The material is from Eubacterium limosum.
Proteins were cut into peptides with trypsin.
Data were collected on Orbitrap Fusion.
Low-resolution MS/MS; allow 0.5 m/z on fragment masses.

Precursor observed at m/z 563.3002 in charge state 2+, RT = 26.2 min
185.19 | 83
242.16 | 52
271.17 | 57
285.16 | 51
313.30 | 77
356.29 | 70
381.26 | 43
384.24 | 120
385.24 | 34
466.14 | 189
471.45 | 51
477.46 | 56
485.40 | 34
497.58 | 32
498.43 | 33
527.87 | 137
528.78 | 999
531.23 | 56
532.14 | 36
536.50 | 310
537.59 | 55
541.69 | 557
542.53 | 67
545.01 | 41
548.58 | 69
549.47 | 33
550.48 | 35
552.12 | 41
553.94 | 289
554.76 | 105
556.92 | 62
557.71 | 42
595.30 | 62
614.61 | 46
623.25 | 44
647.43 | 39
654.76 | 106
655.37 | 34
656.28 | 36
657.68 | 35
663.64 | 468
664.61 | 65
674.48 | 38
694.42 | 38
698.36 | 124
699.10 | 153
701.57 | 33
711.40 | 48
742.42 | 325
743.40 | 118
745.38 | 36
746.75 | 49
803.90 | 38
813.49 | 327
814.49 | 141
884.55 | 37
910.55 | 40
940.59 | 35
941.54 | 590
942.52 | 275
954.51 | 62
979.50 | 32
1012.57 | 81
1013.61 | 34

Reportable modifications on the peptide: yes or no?
No, none.

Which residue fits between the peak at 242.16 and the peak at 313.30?
Measured gap 71.14 versus residue mass 71.04: a match to alanine (A).

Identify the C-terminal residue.
Lysine, K.

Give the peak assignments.
381.26 y3 | 595.30 y5 | 742.42 y6 | 813.49 y7 | 884.55 y8 | 941.54 y9 | 1012.57 y10 | 185.19 b2 | 242.16 b3 | 313.30 b4 | 384.24 b5 | 745.38 b8 | 979.50 b10 | 285.16 a4 | 356.29 a5 | 385.24 b5+i | 743.40 y6+i | 814.49 y7+i | 942.52 y9+i | 1013.61 y10+i

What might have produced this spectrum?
{"IAGAAFDVYAK": "firm, 99%"}

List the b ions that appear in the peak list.
b2, b3, b4, b5, b8 and b10.